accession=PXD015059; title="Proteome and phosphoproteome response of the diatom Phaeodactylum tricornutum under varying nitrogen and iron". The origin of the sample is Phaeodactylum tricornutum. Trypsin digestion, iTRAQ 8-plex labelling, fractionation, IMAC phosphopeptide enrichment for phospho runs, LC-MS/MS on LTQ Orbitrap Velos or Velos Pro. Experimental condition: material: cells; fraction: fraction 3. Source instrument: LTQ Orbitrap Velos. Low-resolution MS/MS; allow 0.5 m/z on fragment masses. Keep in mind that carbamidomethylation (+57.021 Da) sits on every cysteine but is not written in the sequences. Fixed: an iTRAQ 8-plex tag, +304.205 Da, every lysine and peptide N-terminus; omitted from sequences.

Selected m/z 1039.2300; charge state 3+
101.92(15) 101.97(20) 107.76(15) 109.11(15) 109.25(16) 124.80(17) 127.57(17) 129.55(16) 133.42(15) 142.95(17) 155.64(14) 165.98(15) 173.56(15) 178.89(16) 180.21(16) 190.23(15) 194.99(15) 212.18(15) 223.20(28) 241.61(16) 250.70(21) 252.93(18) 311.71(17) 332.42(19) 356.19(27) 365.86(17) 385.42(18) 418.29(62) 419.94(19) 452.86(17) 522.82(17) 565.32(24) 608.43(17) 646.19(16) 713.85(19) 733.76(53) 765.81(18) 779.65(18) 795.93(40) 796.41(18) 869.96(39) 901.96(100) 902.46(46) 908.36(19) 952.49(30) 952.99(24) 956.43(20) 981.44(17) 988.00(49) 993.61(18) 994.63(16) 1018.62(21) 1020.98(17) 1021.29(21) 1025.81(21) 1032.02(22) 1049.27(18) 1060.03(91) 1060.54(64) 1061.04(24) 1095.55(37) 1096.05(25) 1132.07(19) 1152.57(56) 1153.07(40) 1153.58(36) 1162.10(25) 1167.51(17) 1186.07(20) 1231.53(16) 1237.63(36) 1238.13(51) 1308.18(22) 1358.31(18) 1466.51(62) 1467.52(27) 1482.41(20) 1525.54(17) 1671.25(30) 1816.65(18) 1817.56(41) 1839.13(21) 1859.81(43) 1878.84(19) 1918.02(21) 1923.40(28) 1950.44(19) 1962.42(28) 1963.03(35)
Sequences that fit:
1. LS[Phospho]EPRFVVNVDKSQT[Phospho]KVP (confidence 50%)
2. LS[Phospho]EPRFVVNVDKS[Phospho]QTKVP (confidence 40%)
3. LSEPRFVVNVDKS[Phospho]QT[Phospho]KVP (confidence 5%)
The site of the modification is ambiguous.
Matched peaks (first sequence): 418.29 [b1], 988.00 [b12-H3PO4²⁺], 902.46 [y10²⁺], 1153.07 [y14²⁺], 795.93 [y8²⁺], 1095.55 [b14-H3PO4²⁺], 952.49 [y11²⁺ or y12-H3PO4²⁺], 956.43 [y5], 1186.07 [b15-H3PO4²⁺], 713.85 [b9²⁺], 365.86 [y4-H3PO4²⁺]